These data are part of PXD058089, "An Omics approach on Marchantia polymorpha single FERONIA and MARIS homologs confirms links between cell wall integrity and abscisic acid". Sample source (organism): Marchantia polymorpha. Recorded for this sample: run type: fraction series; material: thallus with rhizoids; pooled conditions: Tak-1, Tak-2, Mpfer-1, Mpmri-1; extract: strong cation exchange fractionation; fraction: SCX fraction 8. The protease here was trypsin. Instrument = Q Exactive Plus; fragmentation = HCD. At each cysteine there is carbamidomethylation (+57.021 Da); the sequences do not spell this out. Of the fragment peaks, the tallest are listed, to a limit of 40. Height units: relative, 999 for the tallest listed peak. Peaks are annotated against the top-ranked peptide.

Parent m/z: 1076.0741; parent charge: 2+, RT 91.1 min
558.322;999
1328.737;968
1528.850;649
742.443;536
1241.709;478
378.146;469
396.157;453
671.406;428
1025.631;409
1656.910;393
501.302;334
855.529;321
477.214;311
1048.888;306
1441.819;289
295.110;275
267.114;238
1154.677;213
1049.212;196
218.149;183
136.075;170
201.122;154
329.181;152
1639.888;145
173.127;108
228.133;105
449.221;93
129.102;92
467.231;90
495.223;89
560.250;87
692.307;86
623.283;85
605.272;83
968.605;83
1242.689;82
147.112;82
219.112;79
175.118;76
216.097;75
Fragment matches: y1 = 147.11, y2 = 218.15, y5 = 501.30, y6 = 558.32, y7 = 671.41, y8 = 742.44, y9 = 855.53, y10 = 968.61, y11 = 1025.63, y12 = 1154.68, y13 = 1241.71, y14 = 1328.74, y15 = 1441.82, y16 = 1528.85, y17 = 1656.91, b2 = 295.11, b3 = 396.16, b4 = 495.22, b5 = 623.28, y1-H2O = 129.10, y2-NH3 = 201.12, y17-NH3 = 1639.89, b3-H2O = 378.15, b4-H2O = 477.21, b5-H2O = 605.27, b6-H2O = 692.31, a2 = 267.11, a4 = 467.23, int QS = 216.10, int VQ = 228.13, int TVQ = 329.18, immonium Y = 136.08
Assignment: YMTVQSLSSEGLLALGPSVAK
Confidence: 99%
Chemical formula: C95H159N23O31S; Theoretical neutral mass: 2150.1293 Da; Precursor error: +2.0 ppm; Backbone bonds with an ion: 17 of 20; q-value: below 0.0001; Precursor neutral mass: 2150.134 Da; Order not shown by the fragments: Y1-M2, P17-V19